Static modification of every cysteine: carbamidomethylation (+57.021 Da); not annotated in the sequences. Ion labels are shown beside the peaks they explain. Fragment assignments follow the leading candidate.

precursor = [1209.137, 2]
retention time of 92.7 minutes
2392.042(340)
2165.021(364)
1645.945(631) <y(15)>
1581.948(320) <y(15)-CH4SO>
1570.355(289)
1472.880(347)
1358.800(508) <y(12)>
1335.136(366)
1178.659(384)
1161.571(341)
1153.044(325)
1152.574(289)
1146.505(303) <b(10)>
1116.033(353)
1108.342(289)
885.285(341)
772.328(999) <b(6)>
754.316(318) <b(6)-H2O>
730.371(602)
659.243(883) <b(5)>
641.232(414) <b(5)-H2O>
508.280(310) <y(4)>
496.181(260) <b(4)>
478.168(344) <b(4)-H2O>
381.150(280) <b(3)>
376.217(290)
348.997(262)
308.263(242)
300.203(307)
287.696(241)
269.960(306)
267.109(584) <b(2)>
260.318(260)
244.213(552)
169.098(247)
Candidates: {"EHNDYISSISPLIVELVM[Oxidation]TIK": "90%"}
Modifications: oxidation on M18
Elemental formula: C108H177N25O35S
Cleavages seen: 8 of 20

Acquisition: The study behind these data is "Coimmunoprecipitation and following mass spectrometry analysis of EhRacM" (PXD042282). The sample is from Entamoeba histolytica HM-1:IMSS. Experimental condition: strain: HM-1:IMSS; material: trophozoites; genotype: empty vector (pEhEx-HA mock); treatment: DSP crosslinking; medium: BIS medium; extract: anti-HA co-immunoprecipitation eluate. The protein sample was treated with trypsin for digestion. The instrument used was Orbitrap Fusion Lumos.